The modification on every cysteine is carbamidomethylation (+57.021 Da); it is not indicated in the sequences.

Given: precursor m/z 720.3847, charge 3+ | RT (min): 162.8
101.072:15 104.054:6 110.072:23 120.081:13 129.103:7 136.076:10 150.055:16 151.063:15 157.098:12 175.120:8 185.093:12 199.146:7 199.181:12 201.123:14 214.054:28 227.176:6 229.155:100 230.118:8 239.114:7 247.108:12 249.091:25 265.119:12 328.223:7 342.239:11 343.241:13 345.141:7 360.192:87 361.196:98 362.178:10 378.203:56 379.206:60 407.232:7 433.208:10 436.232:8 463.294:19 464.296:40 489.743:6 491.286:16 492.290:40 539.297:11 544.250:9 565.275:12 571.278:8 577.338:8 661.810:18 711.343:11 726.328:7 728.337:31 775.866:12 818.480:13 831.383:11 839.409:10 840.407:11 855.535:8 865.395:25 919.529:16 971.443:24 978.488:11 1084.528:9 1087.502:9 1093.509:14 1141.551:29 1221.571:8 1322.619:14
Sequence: RGEPVTTDDLGVTGALAVLM(+15.99)K
ID confidence: 0.90
Mods: oxidation on M20
Precursor error: +0.9 ppm
Cleavages seen: 8 of 20
Neutral mass: 2158.132 Da
Order taken from the database: R1-V5, T6-D9, G14-L16, A17-V18, L19-K21
Peak identities:
101.072 15 ?
104.054 6 immonium M
110.072 23 ?
120.081 13 ?
129.103 7 y1-H2O
136.076 10 ?
150.055 16 ?
151.063 15 ?
157.098 12 ?
175.120 8 ?
185.093 12 ?
199.146 7 ?
199.181 12 ?
201.123 14 ?
214.054 28 ?
227.176 6 ?
229.155 100 ?
230.118 8 ?
239.114 7 ?
247.108 12 ?
249.091 25 ?
265.119 12 ?
328.223 7 ?
342.239 11 ?
343.241 13 ?
345.141 7 ?
360.192 87 ?
361.196 98 ?
362.178 10 ?
378.203 56 ?
379.206 60 ?
407.232 7 y3
433.208 10 ?
436.232 8 ?
463.294 19 ?
464.296 40 ?
489.743 6 ?
491.286 16 ?
492.290 40 ?
539.297 11 b5
544.250 9 ?
565.275 12 ?
571.278 8 b11^2+
577.338 8 y5
661.810 18 ?
711.343 11 ?
726.328 7 ?
728.337 31 ?
775.866 12 ?
818.480 13 y8
831.383 11 ?
839.409 10 ?
840.407 11 ?
855.535 8 y9-CH4SO
865.395 25 ?
919.529 16 y9
971.443 24 b9
978.488 11 ?
1084.528 9 b10
1087.502 9 ?
1093.509 14 ?
1141.551 29 b11
1221.571 8 ?
1322.619 14 ?

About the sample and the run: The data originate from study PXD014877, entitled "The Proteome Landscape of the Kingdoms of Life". Recorded for this sample: organism: Gallus gallus; fraction: high-pH fraction 7. The proteins underwent trypsin digestion. Spectra from Q Exactive, fragmentation method HCD.